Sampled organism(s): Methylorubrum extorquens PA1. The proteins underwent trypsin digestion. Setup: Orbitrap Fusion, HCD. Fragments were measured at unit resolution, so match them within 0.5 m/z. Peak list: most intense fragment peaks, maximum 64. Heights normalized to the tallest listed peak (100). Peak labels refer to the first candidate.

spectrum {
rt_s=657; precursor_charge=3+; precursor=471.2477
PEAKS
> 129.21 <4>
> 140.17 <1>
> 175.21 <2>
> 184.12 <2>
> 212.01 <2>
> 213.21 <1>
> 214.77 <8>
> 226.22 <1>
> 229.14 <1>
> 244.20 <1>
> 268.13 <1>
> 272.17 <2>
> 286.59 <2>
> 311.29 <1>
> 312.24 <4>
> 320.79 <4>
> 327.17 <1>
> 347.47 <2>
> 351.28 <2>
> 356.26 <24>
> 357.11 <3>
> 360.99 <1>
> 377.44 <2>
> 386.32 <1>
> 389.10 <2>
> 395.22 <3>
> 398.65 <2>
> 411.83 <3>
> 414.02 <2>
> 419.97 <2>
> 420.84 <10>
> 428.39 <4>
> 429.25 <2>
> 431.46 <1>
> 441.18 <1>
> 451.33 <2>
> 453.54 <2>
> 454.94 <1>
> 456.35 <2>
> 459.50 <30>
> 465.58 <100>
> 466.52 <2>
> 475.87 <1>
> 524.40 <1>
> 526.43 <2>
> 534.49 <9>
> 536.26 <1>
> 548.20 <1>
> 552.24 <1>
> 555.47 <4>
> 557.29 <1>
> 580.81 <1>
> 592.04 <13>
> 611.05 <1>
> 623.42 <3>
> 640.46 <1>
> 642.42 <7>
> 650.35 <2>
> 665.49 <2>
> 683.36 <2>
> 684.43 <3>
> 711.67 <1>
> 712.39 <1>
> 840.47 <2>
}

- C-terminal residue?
  R, arginine.

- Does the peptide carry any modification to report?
  No, none to report.

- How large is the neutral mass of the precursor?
  Subtract 1.00728 from the m/z and multiply the result by 3: 1410.721 Da.

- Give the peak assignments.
  y1 +R 175.21, y3 +RP 428.39, y3++ 214.77, y5++ +PD 320.79, y6++ +A 356.26, y7 +E 840.47, y7++ 420.84, y9++ +KV 534.49, y10++ +D 592.04, y10+++ 395.22, y11++ +T 642.42, y5-NH3 623.42, y7-H2O++ 411.83, b5-NH3 555.47, b6-NH3 684.43, precursor-H2O+++ 465.58

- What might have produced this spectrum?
  QTDKVEAPDRPR
ID confidence: firm